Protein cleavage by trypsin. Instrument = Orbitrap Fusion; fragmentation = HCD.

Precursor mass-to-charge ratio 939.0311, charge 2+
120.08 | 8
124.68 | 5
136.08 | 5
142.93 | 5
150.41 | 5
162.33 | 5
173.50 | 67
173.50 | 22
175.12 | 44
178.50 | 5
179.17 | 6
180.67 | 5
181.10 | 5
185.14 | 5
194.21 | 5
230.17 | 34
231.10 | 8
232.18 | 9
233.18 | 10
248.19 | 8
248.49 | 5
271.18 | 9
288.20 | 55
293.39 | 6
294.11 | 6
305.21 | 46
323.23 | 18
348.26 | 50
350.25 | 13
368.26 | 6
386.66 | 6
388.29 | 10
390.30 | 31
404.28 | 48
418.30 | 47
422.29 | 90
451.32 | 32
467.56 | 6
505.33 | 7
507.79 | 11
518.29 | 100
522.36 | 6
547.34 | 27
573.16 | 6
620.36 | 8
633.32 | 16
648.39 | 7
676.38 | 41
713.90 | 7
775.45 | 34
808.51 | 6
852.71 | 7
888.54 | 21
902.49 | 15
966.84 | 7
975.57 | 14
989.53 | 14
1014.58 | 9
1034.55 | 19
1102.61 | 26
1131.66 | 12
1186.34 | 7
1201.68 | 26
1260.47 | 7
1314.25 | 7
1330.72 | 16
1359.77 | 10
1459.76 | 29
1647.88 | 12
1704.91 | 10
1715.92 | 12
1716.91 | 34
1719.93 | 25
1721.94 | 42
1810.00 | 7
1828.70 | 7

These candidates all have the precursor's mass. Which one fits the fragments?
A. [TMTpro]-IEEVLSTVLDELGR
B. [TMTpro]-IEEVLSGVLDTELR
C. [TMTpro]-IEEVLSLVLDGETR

Result: B, [TMTpro]-IEEVLSGVLDTELR. b and y ion matches: 13 for A, 18 for B and 13 for C.

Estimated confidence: 0.99
Assigned peaks:
- y1, 175.12
- internal TE, 231.10
- y2-NH3, 271.18
- y2, 288.20
- intact tag, 305.21
- a1, 390.30
- b1, 418.30
- y4, 518.29
- b2, 547.34
- y5, 633.32
- a3, 648.39
- b3, 676.38
- b4, 775.45
- b5, 888.54
- y8, 902.49
- b6, 975.57
- y9, 989.53
- b7-H2O, 1014.58
- y10, 1102.61
- b8, 1131.66
- y11, 1201.68
- y12, 1330.72
- b10, 1359.77
- y13, 1459.76